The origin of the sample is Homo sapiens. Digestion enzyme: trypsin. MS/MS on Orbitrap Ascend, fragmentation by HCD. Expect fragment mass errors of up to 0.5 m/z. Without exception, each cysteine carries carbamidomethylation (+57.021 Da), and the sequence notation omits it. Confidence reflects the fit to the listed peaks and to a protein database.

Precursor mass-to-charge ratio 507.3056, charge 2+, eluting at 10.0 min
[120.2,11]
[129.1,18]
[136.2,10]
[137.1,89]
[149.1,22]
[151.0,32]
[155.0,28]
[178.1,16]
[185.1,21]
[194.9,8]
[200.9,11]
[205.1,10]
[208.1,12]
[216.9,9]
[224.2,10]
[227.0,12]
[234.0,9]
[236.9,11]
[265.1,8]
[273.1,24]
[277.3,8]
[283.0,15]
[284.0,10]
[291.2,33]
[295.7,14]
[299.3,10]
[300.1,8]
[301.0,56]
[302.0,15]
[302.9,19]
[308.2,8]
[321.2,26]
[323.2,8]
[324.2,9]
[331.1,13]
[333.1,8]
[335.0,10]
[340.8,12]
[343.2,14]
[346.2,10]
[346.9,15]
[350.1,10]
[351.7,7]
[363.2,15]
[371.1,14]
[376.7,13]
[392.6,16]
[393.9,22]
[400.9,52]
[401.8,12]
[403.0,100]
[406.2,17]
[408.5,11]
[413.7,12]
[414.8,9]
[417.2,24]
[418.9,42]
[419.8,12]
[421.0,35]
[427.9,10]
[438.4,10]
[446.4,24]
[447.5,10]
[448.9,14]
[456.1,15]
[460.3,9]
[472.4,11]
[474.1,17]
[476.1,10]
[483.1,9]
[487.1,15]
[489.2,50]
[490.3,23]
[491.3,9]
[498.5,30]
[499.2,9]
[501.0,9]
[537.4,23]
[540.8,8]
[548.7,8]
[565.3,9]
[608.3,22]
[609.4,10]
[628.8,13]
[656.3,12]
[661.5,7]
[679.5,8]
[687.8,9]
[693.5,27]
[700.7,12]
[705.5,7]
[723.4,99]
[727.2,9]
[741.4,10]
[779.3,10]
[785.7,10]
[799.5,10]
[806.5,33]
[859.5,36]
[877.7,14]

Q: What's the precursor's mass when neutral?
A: 1012.597 Da, calculated as (m/z − 1.00728) × 2.

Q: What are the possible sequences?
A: K[Label:13C(6)15N(2)]AVVDSDK[Label:13C(6)15N(2)]K[Label:13C(6)15N(2)] (95%)

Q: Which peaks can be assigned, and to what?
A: 137.1 [y1-H2O], 155.0 [y1], 208.1 [b2], 291.2 [y2], 406.2 [y3], 498.5 [precursor-H2O^2], 608.3 [y5 or b6], 705.5 [b7-H2O], 723.4 [b7], 806.5 [y7], 859.5 [b8]

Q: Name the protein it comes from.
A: Probable ATP-dependent RNA helicase DDX46 (DDX46, Q7L014), residues 272 to 280.

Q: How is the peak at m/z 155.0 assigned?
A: m/z 155.0 corresponds to y1, i.e. the last residue (K), charge 1+.